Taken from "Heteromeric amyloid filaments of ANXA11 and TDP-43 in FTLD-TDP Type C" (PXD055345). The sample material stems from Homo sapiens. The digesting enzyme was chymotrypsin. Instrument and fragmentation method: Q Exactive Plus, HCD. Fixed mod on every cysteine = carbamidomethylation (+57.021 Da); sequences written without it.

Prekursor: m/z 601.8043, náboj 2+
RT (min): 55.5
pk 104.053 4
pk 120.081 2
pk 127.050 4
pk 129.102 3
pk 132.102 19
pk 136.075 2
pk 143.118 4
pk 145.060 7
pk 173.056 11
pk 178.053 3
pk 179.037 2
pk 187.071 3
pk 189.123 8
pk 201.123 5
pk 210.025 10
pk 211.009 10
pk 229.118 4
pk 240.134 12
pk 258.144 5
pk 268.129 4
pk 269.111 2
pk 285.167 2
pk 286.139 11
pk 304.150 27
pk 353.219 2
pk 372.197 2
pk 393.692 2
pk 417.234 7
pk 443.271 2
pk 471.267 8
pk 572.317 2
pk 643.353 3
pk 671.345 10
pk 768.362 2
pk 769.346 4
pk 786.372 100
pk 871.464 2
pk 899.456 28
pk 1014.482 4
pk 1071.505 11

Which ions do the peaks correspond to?
y1+ at 132.102; y2+ at 189.123; y3+ at 304.150; y4+ at 417.234; b2+ at 285.167; b3+ at 372.197; b4+ at 471.267; b6+ at 671.345; b7+ at 786.372; b7++ at 393.692; b8+ at 899.456; b9+ at 1014.482; b10+ at 1071.505; y3-H2O+ at 286.139; b7-H2O+ at 768.362; b7-NH3+ at 769.346; a4+ at 443.271; a6+ at 643.353; a8+ at 871.464; N[Deamidated]G-CO internal at 145.060; N[Deamidated]G internal at 173.056; AD internal at 187.071; VE-CO internal at 201.123; VE internal at 229.118

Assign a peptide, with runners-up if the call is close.
1. RQSVEADIN[Deamidated]GL | 0.99

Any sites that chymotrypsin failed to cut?
Zero.

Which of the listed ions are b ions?
b2, b3, b4, b6, b7, b8, b9 and b10.